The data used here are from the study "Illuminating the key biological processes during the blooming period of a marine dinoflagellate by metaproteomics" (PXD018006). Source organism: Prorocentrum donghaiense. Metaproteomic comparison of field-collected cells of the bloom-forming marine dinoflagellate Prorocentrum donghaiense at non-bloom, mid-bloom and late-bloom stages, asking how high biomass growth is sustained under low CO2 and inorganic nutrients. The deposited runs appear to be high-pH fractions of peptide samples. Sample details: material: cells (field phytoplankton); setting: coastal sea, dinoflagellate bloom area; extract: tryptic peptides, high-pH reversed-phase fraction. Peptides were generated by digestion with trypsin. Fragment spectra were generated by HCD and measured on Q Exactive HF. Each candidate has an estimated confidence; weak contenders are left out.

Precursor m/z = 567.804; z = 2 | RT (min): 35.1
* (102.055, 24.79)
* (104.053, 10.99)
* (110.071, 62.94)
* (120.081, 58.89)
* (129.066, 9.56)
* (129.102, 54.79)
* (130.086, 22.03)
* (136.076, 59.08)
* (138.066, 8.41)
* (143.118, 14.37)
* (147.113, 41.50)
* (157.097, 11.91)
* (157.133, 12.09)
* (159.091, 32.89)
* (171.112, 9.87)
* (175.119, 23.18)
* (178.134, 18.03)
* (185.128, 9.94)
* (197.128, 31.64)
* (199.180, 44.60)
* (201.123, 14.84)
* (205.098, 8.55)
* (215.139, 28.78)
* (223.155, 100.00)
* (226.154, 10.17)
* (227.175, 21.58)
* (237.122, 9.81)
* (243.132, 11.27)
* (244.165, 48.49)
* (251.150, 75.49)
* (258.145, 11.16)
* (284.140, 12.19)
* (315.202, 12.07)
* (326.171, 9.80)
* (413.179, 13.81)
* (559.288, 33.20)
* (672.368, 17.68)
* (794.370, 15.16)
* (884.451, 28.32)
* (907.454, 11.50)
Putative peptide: HLPDLPWEK [0.99]
Formula: C54H79N13O14; Matched intensity: 51%; Bond coverage: 4 of 8; Neutral mass: 1133.593 Da
Annotation: 102.055: imm E | 110.071: imm H | 129.102: y1-H2O | 130.086: y1-NH3 | 147.113: y1 | 159.091: imm W | 223.155: a2 | 251.150: b2 | 258.145: y2-H2O | 284.140: internal PW | 326.171: internal LPD | 413.179: internal PWE | 559.288: y4 | 672.368: y5 | 884.451: y7